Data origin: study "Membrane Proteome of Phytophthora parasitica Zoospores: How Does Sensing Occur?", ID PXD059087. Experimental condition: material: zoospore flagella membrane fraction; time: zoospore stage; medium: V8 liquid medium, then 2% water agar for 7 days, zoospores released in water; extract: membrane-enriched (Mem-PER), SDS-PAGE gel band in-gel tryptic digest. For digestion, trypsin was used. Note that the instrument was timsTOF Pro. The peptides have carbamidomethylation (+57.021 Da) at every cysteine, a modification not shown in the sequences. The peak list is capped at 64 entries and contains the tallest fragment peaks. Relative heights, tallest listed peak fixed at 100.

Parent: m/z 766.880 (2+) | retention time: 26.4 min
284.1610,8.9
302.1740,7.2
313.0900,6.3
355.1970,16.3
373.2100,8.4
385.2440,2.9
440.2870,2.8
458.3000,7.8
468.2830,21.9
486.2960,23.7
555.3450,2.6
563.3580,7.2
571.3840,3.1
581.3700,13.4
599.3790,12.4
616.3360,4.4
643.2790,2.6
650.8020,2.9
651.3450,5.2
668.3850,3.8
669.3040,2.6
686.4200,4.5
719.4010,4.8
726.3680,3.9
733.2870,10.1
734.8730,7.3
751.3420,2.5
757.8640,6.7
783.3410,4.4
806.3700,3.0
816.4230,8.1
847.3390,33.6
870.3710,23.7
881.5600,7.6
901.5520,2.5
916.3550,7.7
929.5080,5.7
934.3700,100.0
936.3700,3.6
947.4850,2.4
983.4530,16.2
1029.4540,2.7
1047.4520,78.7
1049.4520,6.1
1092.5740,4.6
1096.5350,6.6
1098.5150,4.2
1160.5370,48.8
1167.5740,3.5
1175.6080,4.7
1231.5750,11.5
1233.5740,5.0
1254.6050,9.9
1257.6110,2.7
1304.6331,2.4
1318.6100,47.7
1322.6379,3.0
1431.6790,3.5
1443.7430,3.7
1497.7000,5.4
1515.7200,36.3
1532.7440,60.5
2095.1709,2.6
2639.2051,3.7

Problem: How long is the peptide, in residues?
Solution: It contains 13 residues.

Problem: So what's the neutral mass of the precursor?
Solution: M = (m/z − 1.00728) × 2 = 1531.745 Da.

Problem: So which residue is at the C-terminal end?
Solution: Lysine, K.

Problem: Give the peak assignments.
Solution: 733.2870: y5 | 847.3390: y6 | 934.3700: y7 | 1047.4520: y8 | 1160.5370: y9 | 1231.5750: y10 | 1318.6100: y11 | 1431.6790: y12 | 302.1740: b3 | 373.2100: b4 | 486.2960: b5 | 599.3790: b6 | 686.4200: b7 | 947.4850: b9 | 783.3410: y6-CH4SO | 870.3710: y7-CH4SO | 916.3550: y7-H2O | 983.4530: y8-CH4SO | 1029.4540: y8-H2O | 1096.5350: y9-CH4SO | 1167.5740: y10-CH4SO | 1254.6050: y11-CH4SO | 650.8020: y11-H2O^2 | 284.1610: b3-H2O | 355.1970: b4-H2O | 468.2830: b5-H2O | 581.3700: b6-H2O | 1322.6379: b12-CH4SO | 458.3000: a5 | 571.3840: a6 | 734.8730: prec-CH4SO^2 | 757.8640: prec-H2O^2 | 1532.7440: prec | 385.2440: internal LSAL

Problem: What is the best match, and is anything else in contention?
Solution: TLSALLSNM[Oxidation]M[Oxidation]YEK (confidence 0.99)

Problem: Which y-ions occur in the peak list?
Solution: y5, y6, y7, y8, y9, y10, y11 and y12.

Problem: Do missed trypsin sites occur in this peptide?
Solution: Count: 0.

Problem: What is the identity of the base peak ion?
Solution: What appears at m/z 934.3700 is y7, namely the last 7 residues (SNMMYEK), charge 1+.

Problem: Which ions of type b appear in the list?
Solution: b3, b4, b5, b6, b7 and b9.